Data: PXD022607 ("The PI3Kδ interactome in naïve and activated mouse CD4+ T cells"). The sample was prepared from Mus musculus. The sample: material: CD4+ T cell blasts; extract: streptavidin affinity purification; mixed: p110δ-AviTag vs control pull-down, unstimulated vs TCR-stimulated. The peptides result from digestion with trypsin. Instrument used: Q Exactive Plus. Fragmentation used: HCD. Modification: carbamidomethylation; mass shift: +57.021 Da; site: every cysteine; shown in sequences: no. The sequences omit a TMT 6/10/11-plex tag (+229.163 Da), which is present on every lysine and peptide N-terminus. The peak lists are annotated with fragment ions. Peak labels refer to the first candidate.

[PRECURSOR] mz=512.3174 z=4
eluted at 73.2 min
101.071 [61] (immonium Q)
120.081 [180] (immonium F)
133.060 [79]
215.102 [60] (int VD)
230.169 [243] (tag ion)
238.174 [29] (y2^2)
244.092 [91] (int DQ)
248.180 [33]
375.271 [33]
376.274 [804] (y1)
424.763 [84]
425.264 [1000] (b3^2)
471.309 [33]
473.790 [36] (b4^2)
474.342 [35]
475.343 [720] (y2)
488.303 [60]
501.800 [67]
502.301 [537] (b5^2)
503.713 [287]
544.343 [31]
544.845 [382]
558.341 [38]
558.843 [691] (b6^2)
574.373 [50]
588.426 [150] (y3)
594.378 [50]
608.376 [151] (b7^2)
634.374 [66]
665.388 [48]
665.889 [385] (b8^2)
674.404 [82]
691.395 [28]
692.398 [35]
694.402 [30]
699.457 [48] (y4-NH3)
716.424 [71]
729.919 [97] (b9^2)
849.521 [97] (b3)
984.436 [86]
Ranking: {"FKDPGLVDQLVK": "high, 99%"}
Modified residues: only the fixed ones; Molecular formula: C87[13C]12H163N18[15N]3O24; Mass error: -4.3 ppm; Matched intensity: 76%; Backbone bonds with an ion: 9 of 11; Source protein: Serine--tRNA ligase, cytoplasmic (Sars1, P26638); Species: Mus musculus; Neutral mass: 2045.240 Da; Residues whose order the peaks leave open: F1-D3